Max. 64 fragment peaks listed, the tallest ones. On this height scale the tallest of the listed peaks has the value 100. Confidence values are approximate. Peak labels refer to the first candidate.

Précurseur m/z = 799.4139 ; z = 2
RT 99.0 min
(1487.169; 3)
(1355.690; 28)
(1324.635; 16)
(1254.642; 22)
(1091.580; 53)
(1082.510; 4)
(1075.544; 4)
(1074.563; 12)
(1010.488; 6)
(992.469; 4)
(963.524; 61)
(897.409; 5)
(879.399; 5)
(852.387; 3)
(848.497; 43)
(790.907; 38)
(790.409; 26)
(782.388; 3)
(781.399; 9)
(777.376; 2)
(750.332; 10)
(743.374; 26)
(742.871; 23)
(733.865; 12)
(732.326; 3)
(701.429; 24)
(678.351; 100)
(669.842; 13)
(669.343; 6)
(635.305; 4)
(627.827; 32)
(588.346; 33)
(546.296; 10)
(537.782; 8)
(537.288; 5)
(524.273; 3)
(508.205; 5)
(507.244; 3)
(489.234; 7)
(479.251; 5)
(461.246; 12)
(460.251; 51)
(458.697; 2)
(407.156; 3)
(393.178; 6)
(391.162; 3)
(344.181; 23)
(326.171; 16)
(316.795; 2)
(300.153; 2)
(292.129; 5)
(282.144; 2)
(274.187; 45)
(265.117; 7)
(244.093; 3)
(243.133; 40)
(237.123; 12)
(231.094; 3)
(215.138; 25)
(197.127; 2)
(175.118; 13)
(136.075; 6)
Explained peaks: y11++ = 678.351, y8 = 963.524, y9 = 1091.580, y4 = 460.251, y2 = 274.187, y7 = 848.497, b2 = 243.133, parent-NH3++ = 790.907, y5 = 588.346, y10++ = 627.827, y11 = 1355.690, parent-H2O++ = 790.409, y12++ iso1 = 743.374, a2 = 215.138, y6 = 701.429, b3 = 344.181, y12++ = 742.871, y10 = 1254.642, b11 = 1324.635, b3-H2O = 326.171, y11-NH3++ = 669.842, y1 = 175.118, y9-NH3 = 1074.563, int TY-CO = 237.123, y12-H2O++ = 733.865, b6 = 750.332, y9++ = 546.296, y9-NH3++ = 537.782, b4-H2O = 489.234, int TY = 265.117, Imm-Y = 136.075, int TYQ = 393.178, y11-H2O++ = 669.343, b8 = 1010.488, int YQ = 292.129, a4 = 479.251, int TYQD = 508.205, y9-H2O++ = 537.288, b5 = 635.305, b8-H2O = 992.469, b6-H2O = 732.326, int QD = 244.093, int QDF = 391.162, b4 = 507.244, int YQD = 407.156
Possible sequences:
* LETYQDFLKGEVR (99%)
Mods: none | Precursor mass error: -1.0 ppm | Backbone bonds with an ion: 11 of 12 | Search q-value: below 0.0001 | Protein's organism: Enterocloster hominis | Precursor neutral mass: 1596.813 Da | Residues whose order the peaks leave open: G10-E11

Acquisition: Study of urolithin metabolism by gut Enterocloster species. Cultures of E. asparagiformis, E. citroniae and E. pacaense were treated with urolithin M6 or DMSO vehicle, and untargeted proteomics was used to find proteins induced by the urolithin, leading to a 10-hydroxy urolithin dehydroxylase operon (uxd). Sample conditions: material: cell lysate; treatment: vehicle (DMSO); time: 4 h. The digesting enzyme was trypsin. The peptides were measured on Orbitrap Fusion.